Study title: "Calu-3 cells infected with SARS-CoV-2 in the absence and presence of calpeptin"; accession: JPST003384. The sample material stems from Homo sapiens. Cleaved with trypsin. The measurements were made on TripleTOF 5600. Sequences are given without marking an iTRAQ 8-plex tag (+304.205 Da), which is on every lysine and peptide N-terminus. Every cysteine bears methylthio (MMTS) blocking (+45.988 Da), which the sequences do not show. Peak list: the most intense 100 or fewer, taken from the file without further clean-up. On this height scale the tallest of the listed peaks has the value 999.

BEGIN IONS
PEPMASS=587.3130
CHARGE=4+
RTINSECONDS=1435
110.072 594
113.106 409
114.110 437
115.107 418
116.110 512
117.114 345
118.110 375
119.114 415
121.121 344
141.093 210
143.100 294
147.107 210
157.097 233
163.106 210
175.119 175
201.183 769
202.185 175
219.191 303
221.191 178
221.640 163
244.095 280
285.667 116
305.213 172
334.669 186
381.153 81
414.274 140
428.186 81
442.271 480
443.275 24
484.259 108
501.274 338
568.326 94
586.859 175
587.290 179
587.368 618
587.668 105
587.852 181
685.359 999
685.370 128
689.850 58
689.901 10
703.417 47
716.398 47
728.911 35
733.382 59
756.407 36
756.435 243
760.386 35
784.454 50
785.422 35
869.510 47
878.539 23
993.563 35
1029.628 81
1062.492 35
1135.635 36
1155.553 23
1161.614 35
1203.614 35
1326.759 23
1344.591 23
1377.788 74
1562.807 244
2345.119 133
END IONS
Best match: HQDVPSQDDSKPTQR (confident, 99%)
Monoisotopic mass: 2345.2185 Da
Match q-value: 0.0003
Order taken from the database: S6-D8, D9-K11, P12-Q14
Labelled peaks:
- 175.119: y1 +R
- 501.274: y4 +PTQ
- 1135.635: y7 +DSK
- 568.326: y7^2
- 733.382: y10^2 +SQD
- 1562.807: y11 +P
- 442.271: b1 +H
- 221.640: b1^2
- 285.667: b2^2 +Q
- 685.359: b3 +D
- 484.259: y4-17
- 334.669: b3-17^2
- 414.274: a1
- 110.072: imm H
- 305.213: intact tag
- 113.106: reporter ion
- 114.110: reporter ion
- 115.107: reporter ion
- 116.110: reporter ion
- 117.114: reporter ion
- 118.110: reporter ion
- 119.114: reporter ion
- 121.121: reporter ion
- 443.275: b1 13C